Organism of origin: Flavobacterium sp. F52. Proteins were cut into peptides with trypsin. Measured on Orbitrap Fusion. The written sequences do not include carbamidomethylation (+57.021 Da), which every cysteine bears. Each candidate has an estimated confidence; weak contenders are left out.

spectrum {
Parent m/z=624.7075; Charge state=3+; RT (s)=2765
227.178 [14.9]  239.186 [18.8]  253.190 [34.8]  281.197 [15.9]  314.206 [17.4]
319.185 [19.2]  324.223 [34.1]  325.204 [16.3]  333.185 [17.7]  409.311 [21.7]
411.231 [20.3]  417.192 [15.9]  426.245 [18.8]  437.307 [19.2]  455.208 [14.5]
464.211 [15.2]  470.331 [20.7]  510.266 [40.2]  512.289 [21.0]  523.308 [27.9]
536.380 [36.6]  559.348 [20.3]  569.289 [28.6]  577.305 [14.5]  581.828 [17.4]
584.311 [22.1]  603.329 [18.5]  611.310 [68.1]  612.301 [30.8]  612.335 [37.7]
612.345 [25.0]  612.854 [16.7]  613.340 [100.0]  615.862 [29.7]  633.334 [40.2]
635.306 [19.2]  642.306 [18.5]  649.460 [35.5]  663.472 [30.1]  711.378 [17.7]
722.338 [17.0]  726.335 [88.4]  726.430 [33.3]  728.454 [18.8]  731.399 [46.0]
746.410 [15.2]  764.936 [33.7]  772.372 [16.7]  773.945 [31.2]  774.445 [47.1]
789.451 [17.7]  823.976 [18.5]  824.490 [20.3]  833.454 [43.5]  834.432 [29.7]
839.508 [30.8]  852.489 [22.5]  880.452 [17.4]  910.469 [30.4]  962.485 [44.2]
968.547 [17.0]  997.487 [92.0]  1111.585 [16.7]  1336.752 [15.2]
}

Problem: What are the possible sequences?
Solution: IIVPILILSALDTPHEK - 0.99

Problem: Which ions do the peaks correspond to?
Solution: {"y4": 510.266, "y5": 611.310, "y6": 726.335, "y8": 910.469, "y9": 997.487, "y11^2": 612.335, "y12": 1336.752, "y14^2": 773.945, "b2": 227.178, "b5": 536.380, "b6": 649.460, "y11-H2O^2": 603.329, "y14-H2O^2": 764.936, "internal ILS": 314.206, "y14^2 M+1": 774.445}

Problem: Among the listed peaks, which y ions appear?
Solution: y4, y5, y6, y8, y9, y11, y12 and y14.

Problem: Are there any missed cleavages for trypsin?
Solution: Count: 0.

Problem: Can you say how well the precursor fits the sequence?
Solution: With a calculated m/z of 624.7117, the error comes to -6.7 ppm.

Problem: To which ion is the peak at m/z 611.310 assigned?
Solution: The peak at m/z 611.310 is the ion y5, which here means the last 5 residues (TPHEK), charge 1+.